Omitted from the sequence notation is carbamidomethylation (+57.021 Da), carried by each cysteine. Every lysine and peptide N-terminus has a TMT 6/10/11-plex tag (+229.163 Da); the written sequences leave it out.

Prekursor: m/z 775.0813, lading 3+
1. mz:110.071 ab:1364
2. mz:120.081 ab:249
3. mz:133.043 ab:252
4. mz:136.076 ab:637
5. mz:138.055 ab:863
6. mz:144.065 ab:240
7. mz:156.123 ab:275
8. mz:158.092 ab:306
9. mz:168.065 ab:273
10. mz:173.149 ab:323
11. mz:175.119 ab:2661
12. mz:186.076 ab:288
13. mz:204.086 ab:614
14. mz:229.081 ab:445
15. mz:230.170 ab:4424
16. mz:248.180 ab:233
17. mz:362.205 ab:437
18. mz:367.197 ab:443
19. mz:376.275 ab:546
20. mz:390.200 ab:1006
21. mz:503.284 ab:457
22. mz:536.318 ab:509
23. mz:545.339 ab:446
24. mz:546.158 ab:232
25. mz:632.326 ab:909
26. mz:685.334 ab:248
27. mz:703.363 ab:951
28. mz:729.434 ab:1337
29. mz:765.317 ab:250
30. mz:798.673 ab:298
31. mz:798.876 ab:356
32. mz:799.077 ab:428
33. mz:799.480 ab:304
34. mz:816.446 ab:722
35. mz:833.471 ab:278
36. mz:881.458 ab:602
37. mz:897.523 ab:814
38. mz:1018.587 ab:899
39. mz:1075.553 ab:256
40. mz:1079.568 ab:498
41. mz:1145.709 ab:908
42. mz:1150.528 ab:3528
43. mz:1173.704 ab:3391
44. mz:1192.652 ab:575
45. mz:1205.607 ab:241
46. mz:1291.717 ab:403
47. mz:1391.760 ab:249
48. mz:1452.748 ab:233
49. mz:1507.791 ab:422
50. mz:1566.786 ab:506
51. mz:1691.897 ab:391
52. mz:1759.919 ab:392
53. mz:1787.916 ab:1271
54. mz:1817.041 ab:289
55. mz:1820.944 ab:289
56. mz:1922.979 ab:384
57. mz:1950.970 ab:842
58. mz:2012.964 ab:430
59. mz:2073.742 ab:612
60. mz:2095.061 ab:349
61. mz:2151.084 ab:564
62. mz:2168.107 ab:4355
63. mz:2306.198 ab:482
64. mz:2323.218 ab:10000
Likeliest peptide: CLEALKPGNCGEYVVR (prob. 99%)
Modifications: only the fixed ones; Calculated monoisotopic mass: 2322.2230 Da; Error: -0.4 ppm; Intensity explained: 61%; Bond coverage: 9 of 15; From protein: Collagen alpha-1(XXVIII) chain (COL28A1, Q2UY09); Protein positions: 1072-1087; Protein's organism: Homo sapiens; Neutral mass: 2322.222 Da; Order taken from the database: P7-E12
Labelled peaks: imm. C(cam) at 133.043 | imm. Y at 136.076 | y1-NH3 at 158.092 | y1 at 175.119 | intact tag at 230.170 | a1 at 362.205 | b1 at 390.200 | b2 at 503.284 | y4 at 536.318 | b3 at 632.326 | b4 at 703.363 | b5 at 816.446 | a6 at 1145.709 | y10 at 1150.528 | b6 at 1173.704 | y11 at 1507.791 | y13 at 1691.897 | a12 at 1759.919 | b12 at 1787.916 | y14 at 1820.944 | a13 at 1922.979 | b13 at 1950.970 | p at 2323.218

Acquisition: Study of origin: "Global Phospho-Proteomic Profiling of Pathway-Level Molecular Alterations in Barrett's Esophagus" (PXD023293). The specimen is from Homo sapiens. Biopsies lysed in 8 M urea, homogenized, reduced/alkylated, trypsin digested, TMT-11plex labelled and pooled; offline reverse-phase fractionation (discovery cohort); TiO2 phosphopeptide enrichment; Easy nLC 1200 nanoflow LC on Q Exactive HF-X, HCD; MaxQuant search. Sample details: material: esophageal biopsy; multiplexed: Barrett's esophagus, paired adjacent normal and non-Barrett's control biopsies. Protease used: trypsin. Note that the instrument was Q Exactive HF-X. Multiply charged fragments may be listed at their singly charged m/z, since the data were charge-deconvoluted.